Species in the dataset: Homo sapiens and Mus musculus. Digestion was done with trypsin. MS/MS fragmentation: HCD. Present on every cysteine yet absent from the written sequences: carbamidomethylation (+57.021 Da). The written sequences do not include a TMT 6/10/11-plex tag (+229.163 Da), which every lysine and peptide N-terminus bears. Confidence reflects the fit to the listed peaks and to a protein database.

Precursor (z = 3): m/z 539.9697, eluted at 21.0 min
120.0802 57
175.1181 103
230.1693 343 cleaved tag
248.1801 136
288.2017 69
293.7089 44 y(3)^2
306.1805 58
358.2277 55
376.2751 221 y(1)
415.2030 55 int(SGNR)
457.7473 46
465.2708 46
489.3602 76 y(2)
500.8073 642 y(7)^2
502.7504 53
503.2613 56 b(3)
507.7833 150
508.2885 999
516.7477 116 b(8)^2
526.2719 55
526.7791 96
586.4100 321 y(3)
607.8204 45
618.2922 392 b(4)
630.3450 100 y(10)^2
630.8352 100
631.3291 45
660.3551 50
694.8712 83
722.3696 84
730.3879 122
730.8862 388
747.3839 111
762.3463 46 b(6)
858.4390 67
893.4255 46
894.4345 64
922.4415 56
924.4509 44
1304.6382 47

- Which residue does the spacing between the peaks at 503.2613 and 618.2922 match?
  The gap amounts to 115.0309; the matching residue is aspartate (D) at residue mass 115.0269.

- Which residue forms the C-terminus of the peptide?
  K, that is, lysine.

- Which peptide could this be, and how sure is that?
  EGSDSGNRPIK [high, 99%]

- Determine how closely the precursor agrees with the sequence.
  The error is -0.9 ppm relative to the theoretical m/z of 539.9702.